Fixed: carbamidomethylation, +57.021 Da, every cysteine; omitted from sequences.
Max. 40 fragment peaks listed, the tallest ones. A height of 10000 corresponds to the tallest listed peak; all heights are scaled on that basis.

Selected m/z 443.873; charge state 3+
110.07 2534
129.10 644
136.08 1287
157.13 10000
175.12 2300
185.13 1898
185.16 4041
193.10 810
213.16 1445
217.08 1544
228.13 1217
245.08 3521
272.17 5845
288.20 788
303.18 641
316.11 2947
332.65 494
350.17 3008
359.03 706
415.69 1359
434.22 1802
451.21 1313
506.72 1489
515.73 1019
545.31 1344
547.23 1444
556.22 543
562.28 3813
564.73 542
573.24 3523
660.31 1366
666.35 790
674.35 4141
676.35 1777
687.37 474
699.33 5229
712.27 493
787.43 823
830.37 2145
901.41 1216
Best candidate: ALDEAMHQMQR [almost certain, 99%]
Elemental formula: C53H88N18O18S2 | Calculated mass: 1328.5965 Da | Intensity explained: 63% | Cleavages seen: 9 of 10 | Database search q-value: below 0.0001 | Source protein: Bifunctional cytochrome P450/NADPH--P450 reductase (BATR1942_01195, A0ABN3Z921)
Marked peaks:
110.07 2534 "imm H"
129.10 644 "unassigned"
136.08 1287 "unassigned"
157.13 10000 "a2"
175.12 2300 "y1"
185.13 1898 "b2"
185.16 4041 "unassigned"
193.10 810 "unassigned"
213.16 1445 "unassigned"
217.08 1544 "DE-CO internal"
228.13 1217 "unassigned"
245.08 3521 "DE internal"
272.17 5845 "unassigned"
288.20 788 "unassigned"
303.18 641 "y2"
316.11 2947 "DEA internal"
332.65 494 "unassigned"
350.17 3008 "y5²⁺"
359.03 706 "unassigned"
415.69 1359 "y6²⁺"
434.22 1802 "y3"
451.21 1313 "y7²⁺"
506.72 1489 "y8-H2O²⁺"
515.73 1019 "y8²⁺"
545.31 1344 "unassigned"
547.23 1444 "unassigned"
556.22 543 "unassigned"
562.28 3813 "y4"
564.73 542 "y9-NH3²⁺"
573.24 3523 "y9²⁺"
660.31 1366 "unassigned"
666.35 790 "unassigned"
674.35 4141 "unassigned"
676.35 1777 "unassigned"
687.37 474 "unassigned"
699.33 5229 "y5"
712.27 493 "unassigned"
787.43 823 "unassigned"
830.37 2145 "y6"
901.41 1216 "y7"

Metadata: Source organism: Bacillus atrophaeus ATCC 9372. Experimental condition: strain: ATCC 9372; material: spores; extract: SDS-PAGE single band, trypsin digest. The proteins were cleaved with trypsin. Instrument of acquisition: Q Exactive HF.